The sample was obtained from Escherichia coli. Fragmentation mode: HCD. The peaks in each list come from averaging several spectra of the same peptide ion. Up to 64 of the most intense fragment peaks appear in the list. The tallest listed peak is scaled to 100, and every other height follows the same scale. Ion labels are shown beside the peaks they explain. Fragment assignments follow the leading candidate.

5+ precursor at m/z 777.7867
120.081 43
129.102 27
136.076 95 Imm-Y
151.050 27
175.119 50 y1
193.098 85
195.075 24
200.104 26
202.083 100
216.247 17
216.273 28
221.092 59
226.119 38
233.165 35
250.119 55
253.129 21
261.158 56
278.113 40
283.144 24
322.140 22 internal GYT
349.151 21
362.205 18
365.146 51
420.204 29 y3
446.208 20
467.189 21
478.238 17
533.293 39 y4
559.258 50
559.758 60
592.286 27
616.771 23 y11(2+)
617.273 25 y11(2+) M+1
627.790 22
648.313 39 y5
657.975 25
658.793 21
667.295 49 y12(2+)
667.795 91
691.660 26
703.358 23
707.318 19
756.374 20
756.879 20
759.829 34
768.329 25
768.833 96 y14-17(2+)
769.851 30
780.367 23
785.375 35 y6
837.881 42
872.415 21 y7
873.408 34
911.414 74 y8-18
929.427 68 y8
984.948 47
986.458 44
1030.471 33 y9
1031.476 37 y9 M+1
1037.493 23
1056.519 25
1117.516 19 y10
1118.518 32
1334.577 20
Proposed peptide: AN(deam)TLTGVAM(ox)VLKEYPKTAVN(deam)VIGYTDSTGSHDLNMR
P(correct): 0.90
Modified residues: deamidation on N2, oxidation on M9 and deamidation on N20
Monoisotopic mass: 3883.8972 Da